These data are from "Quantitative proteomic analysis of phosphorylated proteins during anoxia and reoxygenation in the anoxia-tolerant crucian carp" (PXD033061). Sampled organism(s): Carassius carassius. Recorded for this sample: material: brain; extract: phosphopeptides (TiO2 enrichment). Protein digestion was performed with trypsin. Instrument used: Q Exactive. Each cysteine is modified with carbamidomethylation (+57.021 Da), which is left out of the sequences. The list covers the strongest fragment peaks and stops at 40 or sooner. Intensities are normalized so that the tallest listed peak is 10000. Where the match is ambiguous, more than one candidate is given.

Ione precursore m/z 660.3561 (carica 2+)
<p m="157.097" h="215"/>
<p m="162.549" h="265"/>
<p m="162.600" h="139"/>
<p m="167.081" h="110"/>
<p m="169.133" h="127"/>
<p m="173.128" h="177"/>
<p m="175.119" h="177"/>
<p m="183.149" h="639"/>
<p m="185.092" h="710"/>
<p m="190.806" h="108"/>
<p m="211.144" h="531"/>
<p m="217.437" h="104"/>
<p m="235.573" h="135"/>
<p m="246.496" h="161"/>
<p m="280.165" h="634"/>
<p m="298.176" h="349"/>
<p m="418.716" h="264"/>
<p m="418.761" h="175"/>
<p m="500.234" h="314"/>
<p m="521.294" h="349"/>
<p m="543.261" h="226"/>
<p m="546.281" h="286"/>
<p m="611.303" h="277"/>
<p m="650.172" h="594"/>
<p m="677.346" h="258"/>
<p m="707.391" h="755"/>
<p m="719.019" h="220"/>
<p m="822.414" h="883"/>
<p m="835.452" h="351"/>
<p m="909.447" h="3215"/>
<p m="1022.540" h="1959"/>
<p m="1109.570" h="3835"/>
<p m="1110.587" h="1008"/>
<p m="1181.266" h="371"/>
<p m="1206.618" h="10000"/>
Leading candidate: IPSLSDSVSSSIK - firm
Modified residues: none; Intensity explained: 83%; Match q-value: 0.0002; From protein: Cytospin-A (LOC113081387, A0A6P6NM64); Precursor neutral mass: 1318.698 Da
Peak annotations:
521.294 y5
707.391 y7
822.414 y8
909.447 y9
1022.540 y10
1109.570 y11
1206.618 y12
211.144 b2
298.176 b3
546.281 y11-H2O++
280.165 b3-H2O
183.149 a2
157.097 internal PS-CO
167.081 internal PS-H2O
185.092 internal PS
500.234 internal PSLSD